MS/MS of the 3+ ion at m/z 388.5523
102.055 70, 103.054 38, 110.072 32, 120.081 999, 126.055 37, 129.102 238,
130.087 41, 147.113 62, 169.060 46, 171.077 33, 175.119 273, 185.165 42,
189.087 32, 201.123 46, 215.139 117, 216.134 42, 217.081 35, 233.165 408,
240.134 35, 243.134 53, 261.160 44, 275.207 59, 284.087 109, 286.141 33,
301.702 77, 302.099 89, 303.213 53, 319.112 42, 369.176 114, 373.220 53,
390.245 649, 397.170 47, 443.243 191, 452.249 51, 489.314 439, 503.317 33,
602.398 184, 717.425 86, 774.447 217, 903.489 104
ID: FIEGDLVSKR - 0.99
Modified residues: none; Elemental formula: C52H86N14O16; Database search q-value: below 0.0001; Protein's organism: Helicobacter cinaedi; Order taken from the database: F1-I2
Ions assigned: 175.119 = y(1), 303.213 = y(2), 390.245 = y(3), 489.314 = y(4), 602.398 = y(5), 301.702 = y(5)^2, 717.425 = y(6), 774.447 = y(7), 903.489 = y(8), 452.249 = y(8)^2, 261.160 = b(2), 373.220 = y(3)-17, 443.243 = y(8)-18^2, 233.165 = a(2), 215.139 = internal-IE-28, 216.134 = internal-SK, 243.134 = internal-IE, 284.087 = internal-EGD-18, 286.141 = internal-GDL, 302.099 = internal-EGD, 102.055 = imm(E), 120.081 = imm(F)

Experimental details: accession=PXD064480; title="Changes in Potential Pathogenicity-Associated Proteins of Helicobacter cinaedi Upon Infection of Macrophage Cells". Origin (species): Helicobacter cinaedi CCUG 18818 = ATCC BAA-847. Recorded for this sample: strain: ATCC BAA-847. The digestion used trypsin. Mass spectrometer used: Q Exactive HF.